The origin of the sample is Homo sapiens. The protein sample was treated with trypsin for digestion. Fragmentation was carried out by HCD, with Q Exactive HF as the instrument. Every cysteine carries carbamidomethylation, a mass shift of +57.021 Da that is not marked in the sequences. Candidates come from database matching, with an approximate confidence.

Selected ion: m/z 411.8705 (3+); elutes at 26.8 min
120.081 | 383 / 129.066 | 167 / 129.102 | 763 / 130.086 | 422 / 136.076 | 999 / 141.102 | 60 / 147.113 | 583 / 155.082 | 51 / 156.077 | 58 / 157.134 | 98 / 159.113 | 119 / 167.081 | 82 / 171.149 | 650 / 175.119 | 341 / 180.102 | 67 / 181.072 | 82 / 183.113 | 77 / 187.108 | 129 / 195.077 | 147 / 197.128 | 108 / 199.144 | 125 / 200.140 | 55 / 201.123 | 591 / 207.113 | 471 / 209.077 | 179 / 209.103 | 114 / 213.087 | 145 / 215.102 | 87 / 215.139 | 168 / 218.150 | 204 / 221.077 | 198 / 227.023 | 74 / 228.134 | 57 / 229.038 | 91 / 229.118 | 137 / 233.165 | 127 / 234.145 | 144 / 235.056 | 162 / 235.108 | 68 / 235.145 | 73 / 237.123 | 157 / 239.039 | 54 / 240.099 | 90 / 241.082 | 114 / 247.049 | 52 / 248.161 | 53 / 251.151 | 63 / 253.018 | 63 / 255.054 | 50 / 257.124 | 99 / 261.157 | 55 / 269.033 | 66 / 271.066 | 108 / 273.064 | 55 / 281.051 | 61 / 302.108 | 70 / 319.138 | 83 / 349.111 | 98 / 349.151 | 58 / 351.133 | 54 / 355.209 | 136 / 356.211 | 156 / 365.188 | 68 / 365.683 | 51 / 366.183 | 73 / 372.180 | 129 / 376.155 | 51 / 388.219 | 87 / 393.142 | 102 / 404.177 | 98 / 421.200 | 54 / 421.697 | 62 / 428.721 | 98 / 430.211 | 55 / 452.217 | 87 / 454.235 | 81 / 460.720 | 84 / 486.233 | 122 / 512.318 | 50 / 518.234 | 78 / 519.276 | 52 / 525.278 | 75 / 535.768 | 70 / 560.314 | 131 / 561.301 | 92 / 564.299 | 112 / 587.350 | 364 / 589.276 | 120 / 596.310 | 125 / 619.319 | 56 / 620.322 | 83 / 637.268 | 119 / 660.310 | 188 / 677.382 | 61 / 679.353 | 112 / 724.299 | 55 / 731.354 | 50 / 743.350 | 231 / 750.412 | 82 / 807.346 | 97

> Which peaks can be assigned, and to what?
129.10 -> y1-H2O | 171.15 -> a2 | 147.11 -> y1 | 130.09 -> y1-NH3 | 743.35 -> y7-CH4SO | 660.31 -> y6 | 234.15 -> y2 | 372.18 -> y7-CH4SO++ | 199.14 -> b2 | 596.31 -> y6-CH4SO | 486.23 -> y9-CH4SO++ | 589.28 -> y5 | 404.18 -> y7++ | 428.72 -> y8-CH4SO++ | 807.35 -> y7 | 388.22 -> y4-CH4SO | 452.22 -> y4 | 460.72 -> y8++ | 518.23 -> y9++ | 525.28 -> y5-CH4SO

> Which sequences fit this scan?
VVDLM[Oxidation]AHM[Oxidation]ASK (prob. 0.99)